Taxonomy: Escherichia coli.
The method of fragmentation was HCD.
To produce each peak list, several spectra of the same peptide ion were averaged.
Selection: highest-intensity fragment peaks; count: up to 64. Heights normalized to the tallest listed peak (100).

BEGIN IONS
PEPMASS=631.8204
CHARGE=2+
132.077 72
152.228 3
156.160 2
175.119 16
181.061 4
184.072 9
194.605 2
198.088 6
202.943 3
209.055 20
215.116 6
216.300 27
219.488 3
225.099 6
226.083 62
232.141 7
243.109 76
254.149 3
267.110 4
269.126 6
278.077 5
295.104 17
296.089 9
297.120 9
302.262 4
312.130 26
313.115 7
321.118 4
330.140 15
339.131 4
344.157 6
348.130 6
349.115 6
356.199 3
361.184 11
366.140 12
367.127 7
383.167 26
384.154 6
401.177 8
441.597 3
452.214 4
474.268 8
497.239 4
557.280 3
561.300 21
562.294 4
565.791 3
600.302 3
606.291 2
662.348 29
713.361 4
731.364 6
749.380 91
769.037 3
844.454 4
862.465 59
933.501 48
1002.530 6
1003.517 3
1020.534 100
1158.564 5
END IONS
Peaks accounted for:
y(1): 175.119
a(2): 215.116
b(2)-18: 225.099
b(2)-17: 226.083
b(2): 243.109
b(3)-18: 312.130
b(3)-17: 313.115
b(3): 330.140
y(2)-17: 344.157
y(2): 361.184
b(4)-18: 383.167
b(4)-17: 384.154
b(4): 401.177
y(3): 474.268
b(5)-17: 497.239
y(4): 561.300
y(4) iso1: 562.294
y(10)-18^2+: 565.791
y(5): 662.348
y(6)-18: 731.364
y(6): 749.380
y(7)-18: 844.454
y(7): 862.465
y(8): 933.501
y(9)-18: 1002.530
y(9)-18 iso1: 1003.517
y(9): 1020.534
Shortlist:
- NQSALSTSIE[Carbamidomethyl]R | confident
PTMs: carbamidomethylation on E10
Monoisotopic mass: 1261.6262 Da
Share of listed intensity explained: 70%
Cleavages seen: 9 of 10
Stretches of unproven order: N1-Q2